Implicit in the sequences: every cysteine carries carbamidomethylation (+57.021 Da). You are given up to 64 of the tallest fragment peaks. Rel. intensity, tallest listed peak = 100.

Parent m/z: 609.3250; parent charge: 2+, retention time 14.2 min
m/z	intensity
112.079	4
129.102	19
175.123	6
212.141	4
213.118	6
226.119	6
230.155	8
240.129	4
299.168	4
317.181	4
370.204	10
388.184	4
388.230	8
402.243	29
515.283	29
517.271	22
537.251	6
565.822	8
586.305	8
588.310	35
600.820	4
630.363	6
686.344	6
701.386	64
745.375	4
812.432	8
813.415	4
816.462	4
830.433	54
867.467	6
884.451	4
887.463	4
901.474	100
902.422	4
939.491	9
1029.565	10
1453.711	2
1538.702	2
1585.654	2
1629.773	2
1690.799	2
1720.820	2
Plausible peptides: {"STKAEIADLNR": "near certain, 99%"}
Modified residues: none
Elemental formula: C50H88N16O19
Precursor error: -4.7 ppm
Explained intensity: 74%
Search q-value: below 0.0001
Observed mass: 1216.635 Da
Annotation:
| m/z | ion |
|---|---|
| 299.168 | b3-H2O |
| 317.181 | b3 |
| 370.204 | b4-H2O |
| 402.243 | y3 |
| 515.283 | y9++ |
| 517.271 | b5 |
| 565.822 | y10++ |
| 588.310 | y5 |
| 600.820 | parent-NH3++ |
| 701.386 | b7 |
| 812.432 | y7-H2O |
| 813.415 | y7-NH3 |
| 830.433 | y7 |
| 884.451 | y8-NH3 |
| 901.474 | y8 |
| 1029.565 | y9 |

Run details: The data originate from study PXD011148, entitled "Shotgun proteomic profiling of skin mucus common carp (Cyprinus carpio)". Sample: Cyprinus carpio. Sample details: material: skin mucus; treatment: non-exposed control; group: non-exposed control. The sample was digested using trypsin. Data were collected on TripleTOF 5600.